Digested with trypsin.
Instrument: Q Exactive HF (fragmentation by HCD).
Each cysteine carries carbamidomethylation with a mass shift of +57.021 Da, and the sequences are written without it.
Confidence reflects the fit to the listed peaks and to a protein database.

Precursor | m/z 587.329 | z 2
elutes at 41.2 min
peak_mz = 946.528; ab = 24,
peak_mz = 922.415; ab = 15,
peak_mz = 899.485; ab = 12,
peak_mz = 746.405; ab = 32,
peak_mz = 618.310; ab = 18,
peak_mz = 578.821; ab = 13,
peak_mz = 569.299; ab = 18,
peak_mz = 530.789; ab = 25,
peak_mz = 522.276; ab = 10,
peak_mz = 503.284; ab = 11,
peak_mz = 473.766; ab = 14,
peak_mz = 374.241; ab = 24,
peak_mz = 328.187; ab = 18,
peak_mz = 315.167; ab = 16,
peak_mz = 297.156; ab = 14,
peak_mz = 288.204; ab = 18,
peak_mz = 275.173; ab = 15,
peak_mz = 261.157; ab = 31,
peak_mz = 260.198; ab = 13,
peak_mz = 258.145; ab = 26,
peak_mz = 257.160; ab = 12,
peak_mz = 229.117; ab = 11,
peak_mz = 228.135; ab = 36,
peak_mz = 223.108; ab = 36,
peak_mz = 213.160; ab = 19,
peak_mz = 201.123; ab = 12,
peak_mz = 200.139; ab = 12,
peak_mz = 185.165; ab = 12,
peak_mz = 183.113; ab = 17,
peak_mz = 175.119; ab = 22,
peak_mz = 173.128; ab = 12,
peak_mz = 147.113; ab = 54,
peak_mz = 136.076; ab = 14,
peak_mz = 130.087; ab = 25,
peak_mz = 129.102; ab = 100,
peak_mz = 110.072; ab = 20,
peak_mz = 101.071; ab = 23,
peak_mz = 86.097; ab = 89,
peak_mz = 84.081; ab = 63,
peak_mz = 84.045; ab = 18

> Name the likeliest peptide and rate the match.
LNSIKDVEQK (99%)

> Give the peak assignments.
147.113	y(1) +K
275.173	y(2) +Q
503.284	y(4) +VE
618.310	y(5) +D
746.405	y(6) +K
946.528	y(8) +SI
473.766	y(8)^2
530.789	y(9)^2 +N
228.135	b(2) +LN
315.167	b(3) +S
899.485	b(8)
129.102	y(1)-H2O
130.087	y(1)-NH3
257.160	y(2)-H2O
258.145	y(2)-NH3
522.276	y(9)-NH3^2
297.156	b(3)-H2O
200.139	a(2)
578.821	precursor-NH3^2
173.128	internal SI-CO
183.113	internal SI-H2O
201.123	internal SI
229.117	internal VE
84.045	imm. E-H2O
84.081	imm. K-NH3
86.097	imm. L/I
101.071	imm. Q

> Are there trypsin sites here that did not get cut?
Number missed: 1, directly after K5.